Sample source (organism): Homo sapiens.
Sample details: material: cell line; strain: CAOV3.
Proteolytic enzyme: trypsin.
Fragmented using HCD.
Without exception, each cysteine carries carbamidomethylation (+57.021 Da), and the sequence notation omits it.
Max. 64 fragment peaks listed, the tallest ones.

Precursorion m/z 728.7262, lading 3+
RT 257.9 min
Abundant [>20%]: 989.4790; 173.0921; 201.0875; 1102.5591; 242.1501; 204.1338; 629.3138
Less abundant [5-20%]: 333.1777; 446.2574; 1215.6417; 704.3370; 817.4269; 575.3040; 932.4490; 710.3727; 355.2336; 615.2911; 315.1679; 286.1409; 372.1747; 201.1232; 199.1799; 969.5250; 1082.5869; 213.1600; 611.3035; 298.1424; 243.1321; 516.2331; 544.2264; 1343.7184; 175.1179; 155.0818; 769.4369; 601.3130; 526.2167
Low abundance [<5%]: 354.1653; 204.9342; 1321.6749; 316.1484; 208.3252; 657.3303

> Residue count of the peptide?
20 residues long.

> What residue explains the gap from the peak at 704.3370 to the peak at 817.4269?
Spacing 113.0899 -> leucine or isoleucine (L/I), residue mass 113.0841.

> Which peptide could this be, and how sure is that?
AELDSLVLQLLGDLEELEGK
Confidence in the match: confident

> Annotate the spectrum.
173.0921: a2
201.0875: b2
201.1232: int SL
204.1338: y2
213.1600: int LV
242.1501: int LQ
243.1321: int EL
286.1409: int LGD
315.1679: y3-18
316.1484: y3-17
333.1777: y3
354.1653: int LEE-18
355.2336: int LQL
372.1747: int LEE
446.2574: y4
516.2331: b5
575.3040: y5
611.3035: b6-18
629.3138: b6
704.3370: y6
710.3727: b7-18
769.4369: y14-18^2
817.4269: y7
932.4490: y8
969.5250: b9
989.4790: y9
1102.5591: y10
1215.6417: y11
1343.7184: y12

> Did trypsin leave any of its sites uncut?
Missed sites: 0.